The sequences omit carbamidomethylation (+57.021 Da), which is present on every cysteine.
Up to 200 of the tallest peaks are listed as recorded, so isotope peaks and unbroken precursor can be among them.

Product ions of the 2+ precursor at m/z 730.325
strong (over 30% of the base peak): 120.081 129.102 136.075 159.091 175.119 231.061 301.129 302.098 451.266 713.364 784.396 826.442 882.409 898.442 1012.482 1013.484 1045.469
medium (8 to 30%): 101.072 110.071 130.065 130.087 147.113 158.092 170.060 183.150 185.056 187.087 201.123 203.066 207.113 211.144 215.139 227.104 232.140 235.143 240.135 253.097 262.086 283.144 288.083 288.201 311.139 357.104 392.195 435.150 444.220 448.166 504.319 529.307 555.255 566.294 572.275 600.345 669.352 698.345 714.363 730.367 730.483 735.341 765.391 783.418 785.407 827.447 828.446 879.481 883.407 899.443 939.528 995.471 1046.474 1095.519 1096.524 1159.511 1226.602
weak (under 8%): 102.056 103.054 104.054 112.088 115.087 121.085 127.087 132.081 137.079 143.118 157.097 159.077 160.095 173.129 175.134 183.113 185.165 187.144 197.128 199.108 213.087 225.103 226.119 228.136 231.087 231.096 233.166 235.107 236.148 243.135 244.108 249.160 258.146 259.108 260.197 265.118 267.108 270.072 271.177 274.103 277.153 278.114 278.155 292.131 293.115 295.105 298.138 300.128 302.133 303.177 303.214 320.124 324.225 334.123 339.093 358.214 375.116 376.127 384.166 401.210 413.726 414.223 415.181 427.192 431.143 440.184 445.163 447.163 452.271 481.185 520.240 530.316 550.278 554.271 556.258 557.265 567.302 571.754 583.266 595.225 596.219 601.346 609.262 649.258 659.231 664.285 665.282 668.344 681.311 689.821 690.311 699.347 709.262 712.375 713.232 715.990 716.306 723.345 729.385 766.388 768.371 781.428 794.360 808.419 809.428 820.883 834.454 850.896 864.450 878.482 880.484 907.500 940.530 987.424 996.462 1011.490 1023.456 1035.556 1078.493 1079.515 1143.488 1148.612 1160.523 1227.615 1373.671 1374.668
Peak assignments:
ion	m/z
imm(Q)	101.072
imm(R-NH3)	112.088
imm(F)	120.081
imm(F) isotope	121.085
imm(Y)	136.075
imm(Y) isotope	137.079
y1-NH3	158.092
y1	175.119
a2	203.066
b2	231.061
y2	232.140
a3	274.103
b3	302.098
b4	415.181
y4-NH3	427.192
y4	444.220
y5-H2O	554.271
y5-NH3	555.255
y5-NH3 isotope	556.258
y5	572.275
y6	735.341
y7	882.409
y7 isotope	883.407
y8	1045.469
y8 isotope	1046.474
Candidates:
* DDALYFYQPDGR (prob. 0.99)
Formula: C66H90N16O22 | Theoretical neutral mass: 1458.6416 Da | Bonds covered: 9 of 11 | Protein: Vacuolar protein sorting-associated protein 11 homolog (DPMN_115148, A0A9D4KLC5) | Residues: 239-250 | Precursor neutral mass: 1458.635 Da | Order taken from the database: P9-D10

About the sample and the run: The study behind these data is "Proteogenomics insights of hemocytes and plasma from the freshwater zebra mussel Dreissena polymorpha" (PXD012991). Species sampled: Dreissena polymorpha. Proteolytic enzyme: trypsin. Instrument: Q Exactive.